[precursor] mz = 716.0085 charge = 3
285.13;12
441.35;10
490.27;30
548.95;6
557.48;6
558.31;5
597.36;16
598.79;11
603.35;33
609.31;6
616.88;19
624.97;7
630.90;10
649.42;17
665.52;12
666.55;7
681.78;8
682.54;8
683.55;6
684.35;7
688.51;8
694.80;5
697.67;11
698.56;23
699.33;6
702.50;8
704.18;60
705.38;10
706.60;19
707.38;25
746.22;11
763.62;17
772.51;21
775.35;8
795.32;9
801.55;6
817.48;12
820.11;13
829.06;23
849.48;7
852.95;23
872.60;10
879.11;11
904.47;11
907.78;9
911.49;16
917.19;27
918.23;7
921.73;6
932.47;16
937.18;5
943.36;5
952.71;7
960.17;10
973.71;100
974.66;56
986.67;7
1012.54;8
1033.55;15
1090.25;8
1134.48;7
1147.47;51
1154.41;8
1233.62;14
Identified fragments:
m/z 490.27: y4
m/z 603.35: y5
m/z 702.50: y6
m/z 817.48: y7
m/z 932.47: y8
m/z 1033.55: y9
m/z 1134.48: y10
m/z 649.42: y11++
m/z 795.32: y14++
m/z 879.11: y16++
m/z 952.71: y17++
m/z 558.31: b5
m/z 849.48: b8
m/z 1012.54: b9
m/z 557.48: b10++
m/z 665.52: b12++
m/z 772.51: b14++
m/z 829.06: b15++
m/z 872.60: b16++
m/z 986.67: b18++
m/z 598.79: b11-H2O++
m/z 820.11: b15-H2O++
Top candidate: NKM(ox)PAFGSYTTDDVLSVER (very high, 99%)
Modifications: oxidation on M3; Theoretical neutral mass: 2145.0048 Da; Precursor mass error: -0.5 ppm; Intensity explained: 30%; Cleavages seen: 13 of 18; Precursor neutral mass: 2145.004 Da; Order not fixed by the main ion series: N1-K2, P4-A5, F6-S8, V17-E18

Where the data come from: Organisms in this study: Bathymodiolus thermophilus and Bathymodiolus azoricus. Recorded for this sample: material: gill tissue. Digestion was done with trypsin. Fragment tolerance: 0.5 m/z.